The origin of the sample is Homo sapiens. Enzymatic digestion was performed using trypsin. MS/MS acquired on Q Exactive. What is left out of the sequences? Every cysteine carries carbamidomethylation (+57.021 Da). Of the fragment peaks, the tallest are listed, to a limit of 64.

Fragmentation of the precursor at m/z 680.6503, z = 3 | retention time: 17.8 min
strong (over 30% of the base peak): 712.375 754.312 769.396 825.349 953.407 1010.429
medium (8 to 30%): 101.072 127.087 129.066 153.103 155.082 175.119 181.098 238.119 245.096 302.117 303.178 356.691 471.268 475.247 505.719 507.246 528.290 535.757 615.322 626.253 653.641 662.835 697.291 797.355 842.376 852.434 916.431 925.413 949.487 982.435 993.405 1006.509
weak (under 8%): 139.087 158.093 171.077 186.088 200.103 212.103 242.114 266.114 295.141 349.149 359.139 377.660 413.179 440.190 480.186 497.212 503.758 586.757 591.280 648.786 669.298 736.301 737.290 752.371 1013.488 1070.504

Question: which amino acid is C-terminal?
R, that is, arginine.

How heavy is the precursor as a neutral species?
First m/z − 1.00728, then × 3: 2038.929 Da.

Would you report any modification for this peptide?
Yes. Reportable: oxidation on M13.

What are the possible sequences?
QGDRGEAGAQGPM[Oxidation]GPSGPAGAR (99%)

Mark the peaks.
a1+	101.07
internal GP-CO	127.09
internal AG	129.07
internal GP	155.08
a2+	158.09
y1+	175.12
b2+	186.09
internal AQ	200.10
internal GPS	242.11
internal PM[Oxidation]	245.10
internal GPM[Oxidation]	302.12
y3+	303.18
b7-NH3++	349.15
y8++	356.69
internal GPM[Oxidation]G	359.14
b8-NH3++	377.66
b9-NH3++	413.18
b4-NH3+	440.19
y5+	471.27
y11-CH4SO++	475.25
b5-NH3+	497.21
y12-CH4SO++	503.76
b11-NH3++	505.72
y11++	507.25
y6+	528.29
y12++	535.76
y7+	615.32
b6-NH3+	626.25
b7-NH3+	697.29
y8+	712.38
y9-NH3+	752.37
b8-NH3+	754.31
y9+	769.40
b9-NH3+	825.35
b9+	842.38
y10-CH4SO+	852.43
y10+	916.43
y11-CH4SO+	949.49
b10-NH3+	953.41
y12-CH4SO+	1006.51
b11-NH3+	1010.43
y11+	1013.49
y12+	1070.50